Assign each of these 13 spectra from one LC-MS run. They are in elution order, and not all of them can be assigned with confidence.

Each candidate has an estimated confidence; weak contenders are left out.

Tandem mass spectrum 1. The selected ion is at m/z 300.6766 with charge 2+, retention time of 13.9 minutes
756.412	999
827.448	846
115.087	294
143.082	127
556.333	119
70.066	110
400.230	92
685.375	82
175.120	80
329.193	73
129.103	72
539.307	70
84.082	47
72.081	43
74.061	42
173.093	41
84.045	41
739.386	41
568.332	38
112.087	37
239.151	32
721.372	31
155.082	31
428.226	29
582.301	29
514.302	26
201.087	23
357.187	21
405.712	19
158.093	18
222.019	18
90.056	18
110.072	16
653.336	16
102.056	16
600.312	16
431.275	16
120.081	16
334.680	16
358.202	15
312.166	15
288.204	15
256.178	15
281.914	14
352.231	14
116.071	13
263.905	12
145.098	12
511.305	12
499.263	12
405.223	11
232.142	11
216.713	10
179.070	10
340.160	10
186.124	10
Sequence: unknown
Observed mass: 599.339 Da

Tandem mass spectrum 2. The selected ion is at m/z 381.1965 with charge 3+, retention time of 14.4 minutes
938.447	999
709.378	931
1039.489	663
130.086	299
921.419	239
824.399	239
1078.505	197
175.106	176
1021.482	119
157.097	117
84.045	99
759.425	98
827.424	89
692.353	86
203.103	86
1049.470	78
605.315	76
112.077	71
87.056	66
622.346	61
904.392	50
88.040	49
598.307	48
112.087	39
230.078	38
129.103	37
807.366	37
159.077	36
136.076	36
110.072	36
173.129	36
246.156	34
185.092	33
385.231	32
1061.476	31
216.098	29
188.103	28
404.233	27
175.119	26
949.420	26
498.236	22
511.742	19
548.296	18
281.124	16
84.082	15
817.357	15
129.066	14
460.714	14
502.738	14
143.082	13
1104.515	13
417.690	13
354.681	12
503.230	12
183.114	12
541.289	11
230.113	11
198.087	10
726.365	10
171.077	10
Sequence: NTVTQGHTAGR
ID confidence: high
PTMs: none
Intensity explained: 9%
Observed mass: 1140.568 Da
Interpreted peaks: y1 +R = 175.119, y4 +TAG = 404.233, y5 +H = 541.289, y6 +G = 598.307, y7 +Q = 726.365, y8 +T = 827.424, b2 +NT = 216.098, y7-H2O²⁺ = 354.681, b2-H2O = 198.087, a1 = 87.056, a2 = 188.103, immonium Q-NH3 = 84.045, immonium H = 110.072, immonium R-NH3 = 112.087
Probable co-eluting peptide: TTNDSGYRAR, 3+, precursor 380.85. Ions: b2 = 203.103, y2 = 246.156, y5 = 622.346, y6 = 709.378, y7 = 824.399, y8 = 938.447, y9 = 1039.489

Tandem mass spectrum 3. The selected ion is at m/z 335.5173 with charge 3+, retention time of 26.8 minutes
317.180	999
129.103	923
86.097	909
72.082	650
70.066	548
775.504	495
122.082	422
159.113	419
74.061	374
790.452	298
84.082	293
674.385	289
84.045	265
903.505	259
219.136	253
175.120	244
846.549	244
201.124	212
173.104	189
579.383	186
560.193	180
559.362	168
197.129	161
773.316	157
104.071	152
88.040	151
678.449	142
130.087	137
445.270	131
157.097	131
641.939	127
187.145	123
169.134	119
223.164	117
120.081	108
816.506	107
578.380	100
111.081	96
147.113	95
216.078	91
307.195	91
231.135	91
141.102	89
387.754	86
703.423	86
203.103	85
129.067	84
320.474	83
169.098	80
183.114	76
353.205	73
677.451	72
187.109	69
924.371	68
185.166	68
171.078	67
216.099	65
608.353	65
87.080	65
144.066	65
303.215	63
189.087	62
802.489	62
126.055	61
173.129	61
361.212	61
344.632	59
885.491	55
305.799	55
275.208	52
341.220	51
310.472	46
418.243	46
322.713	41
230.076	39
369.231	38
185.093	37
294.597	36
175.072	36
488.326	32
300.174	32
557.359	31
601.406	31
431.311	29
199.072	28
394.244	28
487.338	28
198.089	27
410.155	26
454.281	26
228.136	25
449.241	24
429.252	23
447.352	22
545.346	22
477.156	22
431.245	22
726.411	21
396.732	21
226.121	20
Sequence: unassigned
Observed mass: 1003.530 Da

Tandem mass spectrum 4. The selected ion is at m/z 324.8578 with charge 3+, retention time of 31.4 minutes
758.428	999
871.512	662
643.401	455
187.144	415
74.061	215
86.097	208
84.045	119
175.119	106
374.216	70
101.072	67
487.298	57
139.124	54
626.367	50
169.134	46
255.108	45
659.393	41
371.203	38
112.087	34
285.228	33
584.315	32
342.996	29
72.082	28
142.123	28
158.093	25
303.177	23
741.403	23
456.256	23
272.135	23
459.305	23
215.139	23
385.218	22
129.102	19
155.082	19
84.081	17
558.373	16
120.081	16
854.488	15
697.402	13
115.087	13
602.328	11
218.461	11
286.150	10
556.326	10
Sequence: TIDRIAQR
ID confidence: very high
PTMs: none
Intensity explained: 87%
Observed mass: 971.552 Da
Interpreted peaks: y1 +R = 175.119, y2 +Q = 303.177, y3 +A = 374.216, y4 +I = 487.298, y5 +R = 643.401, y6 +D = 758.428, y7 +I = 871.512, b2 +TI = 215.139, y1-NH3 = 158.093, y2-NH3 = 286.150, y6-NH3 = 741.403, y6-NH3²⁺ = 371.203, y7-NH3 = 854.488, a1 = 74.061, a2 = 187.144, internal DR = 272.135, internal IDR = 385.218, internal DRIA = 456.256, immonium Q-NH3 = 84.045, immonium L/I = 86.097, immonium Q = 101.072, immonium R-NH3 = 112.087

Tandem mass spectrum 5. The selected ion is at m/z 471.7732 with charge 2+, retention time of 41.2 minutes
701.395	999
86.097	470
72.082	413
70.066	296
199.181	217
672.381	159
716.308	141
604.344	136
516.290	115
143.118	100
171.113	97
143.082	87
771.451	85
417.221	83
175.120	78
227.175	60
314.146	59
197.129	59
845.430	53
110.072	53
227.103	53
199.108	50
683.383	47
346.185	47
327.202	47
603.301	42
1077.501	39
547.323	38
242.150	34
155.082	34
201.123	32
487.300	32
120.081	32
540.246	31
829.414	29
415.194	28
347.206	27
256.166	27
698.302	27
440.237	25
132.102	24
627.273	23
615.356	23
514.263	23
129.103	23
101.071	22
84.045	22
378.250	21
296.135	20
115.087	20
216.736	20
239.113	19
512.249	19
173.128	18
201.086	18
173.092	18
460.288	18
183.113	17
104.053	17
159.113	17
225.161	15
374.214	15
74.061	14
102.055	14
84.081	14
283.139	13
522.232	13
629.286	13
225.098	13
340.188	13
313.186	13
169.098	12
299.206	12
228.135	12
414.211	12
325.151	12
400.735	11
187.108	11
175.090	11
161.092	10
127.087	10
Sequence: not identified
Observed mass: 941.532 Da

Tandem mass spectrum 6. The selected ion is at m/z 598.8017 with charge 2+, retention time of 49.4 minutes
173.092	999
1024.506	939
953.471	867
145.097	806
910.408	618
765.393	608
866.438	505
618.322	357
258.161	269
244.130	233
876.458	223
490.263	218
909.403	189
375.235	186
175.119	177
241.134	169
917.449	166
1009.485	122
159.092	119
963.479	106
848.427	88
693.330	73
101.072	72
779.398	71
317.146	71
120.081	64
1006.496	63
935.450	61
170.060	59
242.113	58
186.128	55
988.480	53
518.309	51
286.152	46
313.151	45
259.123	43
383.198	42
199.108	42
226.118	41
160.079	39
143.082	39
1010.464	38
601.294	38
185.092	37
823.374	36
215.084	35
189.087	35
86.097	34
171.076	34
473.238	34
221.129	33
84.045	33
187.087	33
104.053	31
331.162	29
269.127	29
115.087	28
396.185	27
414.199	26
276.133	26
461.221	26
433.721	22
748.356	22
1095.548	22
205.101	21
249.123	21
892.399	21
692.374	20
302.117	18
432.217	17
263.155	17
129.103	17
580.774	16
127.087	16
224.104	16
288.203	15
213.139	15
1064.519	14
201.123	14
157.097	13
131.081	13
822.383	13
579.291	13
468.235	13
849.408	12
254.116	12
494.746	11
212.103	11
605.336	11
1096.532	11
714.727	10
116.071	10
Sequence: unidentified
Observed mass: 1195.589 Da

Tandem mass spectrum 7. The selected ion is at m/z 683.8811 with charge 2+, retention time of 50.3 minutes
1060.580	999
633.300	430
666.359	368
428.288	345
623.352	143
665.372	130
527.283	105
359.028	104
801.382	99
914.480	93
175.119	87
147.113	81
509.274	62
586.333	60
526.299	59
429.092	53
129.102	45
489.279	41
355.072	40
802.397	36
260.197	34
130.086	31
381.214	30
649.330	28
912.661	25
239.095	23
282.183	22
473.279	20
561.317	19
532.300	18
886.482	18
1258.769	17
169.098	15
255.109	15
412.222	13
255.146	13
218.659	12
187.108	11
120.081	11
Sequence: no peptide assigned
Observed mass: 1365.748 Da

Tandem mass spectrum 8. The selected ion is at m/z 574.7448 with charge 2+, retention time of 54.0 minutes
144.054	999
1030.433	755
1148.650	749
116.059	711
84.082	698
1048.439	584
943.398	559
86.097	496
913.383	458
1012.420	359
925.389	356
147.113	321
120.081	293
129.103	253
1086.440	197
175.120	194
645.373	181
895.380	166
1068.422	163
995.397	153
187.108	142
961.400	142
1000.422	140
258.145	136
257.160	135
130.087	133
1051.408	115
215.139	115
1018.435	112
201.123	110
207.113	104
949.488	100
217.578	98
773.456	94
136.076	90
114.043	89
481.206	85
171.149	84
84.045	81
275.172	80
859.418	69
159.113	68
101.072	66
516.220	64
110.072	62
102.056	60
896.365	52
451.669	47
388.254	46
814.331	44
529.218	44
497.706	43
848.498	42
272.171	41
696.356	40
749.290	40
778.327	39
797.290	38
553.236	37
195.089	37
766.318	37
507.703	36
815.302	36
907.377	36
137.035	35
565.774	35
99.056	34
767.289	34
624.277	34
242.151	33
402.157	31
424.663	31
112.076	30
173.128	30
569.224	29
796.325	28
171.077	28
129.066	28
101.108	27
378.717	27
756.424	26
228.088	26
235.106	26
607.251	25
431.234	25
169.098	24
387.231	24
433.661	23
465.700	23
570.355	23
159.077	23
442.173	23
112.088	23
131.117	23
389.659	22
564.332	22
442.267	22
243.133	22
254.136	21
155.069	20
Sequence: no reliable match
Observed mass: 1147.475 Da

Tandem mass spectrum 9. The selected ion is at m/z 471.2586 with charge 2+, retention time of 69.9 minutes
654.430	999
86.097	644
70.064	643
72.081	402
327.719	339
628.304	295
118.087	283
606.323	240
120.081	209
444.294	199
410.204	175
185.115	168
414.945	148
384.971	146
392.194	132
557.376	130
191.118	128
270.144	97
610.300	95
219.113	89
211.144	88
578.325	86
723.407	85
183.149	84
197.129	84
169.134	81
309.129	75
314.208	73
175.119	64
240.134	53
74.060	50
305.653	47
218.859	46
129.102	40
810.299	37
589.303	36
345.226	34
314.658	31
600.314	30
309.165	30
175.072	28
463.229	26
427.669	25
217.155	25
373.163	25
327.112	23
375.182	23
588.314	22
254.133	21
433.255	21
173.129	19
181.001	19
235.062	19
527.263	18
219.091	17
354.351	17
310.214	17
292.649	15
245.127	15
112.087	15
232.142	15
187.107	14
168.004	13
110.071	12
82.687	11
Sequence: FAPPNTPVV
ID confidence: moderate
Observed mass: 940.503 Da
Interpreted peaks: y1 +V = 118.087, y2 +V = 217.155, y3 +P = 314.208, y7 = 723.407, b2 +FA = 219.113, b5 +PPN = 527.263, b6 +T = 628.304, b6-H2O = 610.300, a2 = 191.118, a6 = 600.314, internal PPNT = 410.204, internal PPNTPV = 606.323, immonium P = 70.064, immonium V = 72.081, immonium T = 74.060, immonium F = 120.081

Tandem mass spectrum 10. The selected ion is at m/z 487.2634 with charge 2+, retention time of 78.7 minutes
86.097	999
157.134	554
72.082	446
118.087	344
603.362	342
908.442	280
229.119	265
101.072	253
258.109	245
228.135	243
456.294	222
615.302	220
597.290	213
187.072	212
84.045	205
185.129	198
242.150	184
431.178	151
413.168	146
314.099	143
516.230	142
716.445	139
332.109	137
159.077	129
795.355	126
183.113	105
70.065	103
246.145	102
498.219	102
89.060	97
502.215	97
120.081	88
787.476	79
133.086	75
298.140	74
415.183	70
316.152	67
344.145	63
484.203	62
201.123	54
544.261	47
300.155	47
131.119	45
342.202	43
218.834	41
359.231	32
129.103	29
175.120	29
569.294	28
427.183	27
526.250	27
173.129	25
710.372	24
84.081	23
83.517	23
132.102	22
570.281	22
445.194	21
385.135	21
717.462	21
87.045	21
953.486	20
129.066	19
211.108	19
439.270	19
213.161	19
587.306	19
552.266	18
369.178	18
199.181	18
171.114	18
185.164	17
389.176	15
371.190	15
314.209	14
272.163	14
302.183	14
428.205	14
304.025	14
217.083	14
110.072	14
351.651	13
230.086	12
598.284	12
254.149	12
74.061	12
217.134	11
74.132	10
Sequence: ALDDTVLQV
ID confidence: high
PTMs: none
Intensity explained: 64%
Observed mass: 972.512 Da
Interpreted peaks: y1 +V = 118.087, y2 +Q = 246.145, y3 +L = 359.231, b2 +AL = 185.129, b3 +D = 300.155, b4 +D = 415.183, b5 +T = 516.230, b6 +V = 615.302, y2-H2O = 228.135, y2-NH3 = 229.119, y3-NH3 = 342.202, b5-H2O = 498.219, b6-H2O = 597.290, b7-H2O = 710.372, a2 = 157.134, a3 = 272.163, a6 = 587.306, internal TV-CO = 173.129, internal TV-H2O = 183.113, internal VL-CO = 185.164, internal TV = 201.123, internal VL = 213.161, internal DT = 217.083, internal LQ = 242.150, internal DTV-H2O = 298.140, internal DDT-H2O = 314.099, internal TVL = 314.209, internal DTV = 316.152, internal DDT = 332.109, internal LDD = 344.145, internal DDTV = 431.178, internal LDDT = 445.194, immonium V = 72.082, immonium T = 74.061, immonium Q-NH3 = 84.045, immonium L/I = 86.097, immonium Q = 101.072

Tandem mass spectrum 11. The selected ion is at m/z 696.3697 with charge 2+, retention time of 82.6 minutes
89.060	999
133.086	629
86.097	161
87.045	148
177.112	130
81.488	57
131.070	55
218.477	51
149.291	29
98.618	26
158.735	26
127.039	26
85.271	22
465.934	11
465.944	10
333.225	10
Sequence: unknown
Observed mass: 1390.725 Da

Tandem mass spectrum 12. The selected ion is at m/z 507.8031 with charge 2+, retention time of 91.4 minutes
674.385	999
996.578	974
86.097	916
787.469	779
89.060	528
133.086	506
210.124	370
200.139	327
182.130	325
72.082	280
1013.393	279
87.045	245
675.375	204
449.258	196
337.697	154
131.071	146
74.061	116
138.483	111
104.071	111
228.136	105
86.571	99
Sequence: not identified
Observed mass: 1013.592 Da

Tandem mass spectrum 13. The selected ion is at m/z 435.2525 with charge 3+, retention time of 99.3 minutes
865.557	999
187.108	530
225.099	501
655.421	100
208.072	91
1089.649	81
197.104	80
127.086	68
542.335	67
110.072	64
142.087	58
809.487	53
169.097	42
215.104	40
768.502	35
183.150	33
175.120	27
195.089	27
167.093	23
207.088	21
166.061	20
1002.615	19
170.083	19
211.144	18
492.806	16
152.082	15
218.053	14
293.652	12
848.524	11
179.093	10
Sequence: unassigned
Observed mass: 1302.736 Da

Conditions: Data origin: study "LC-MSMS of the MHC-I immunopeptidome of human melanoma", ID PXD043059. The sample material stems from Homo sapiens. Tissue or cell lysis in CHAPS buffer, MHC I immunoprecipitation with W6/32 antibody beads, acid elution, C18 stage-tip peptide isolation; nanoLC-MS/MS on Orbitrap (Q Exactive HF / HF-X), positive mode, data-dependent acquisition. Conditions of this sample: extract: MHC class I immunoprecipitated peptides. Digestion protocol: none (no protease).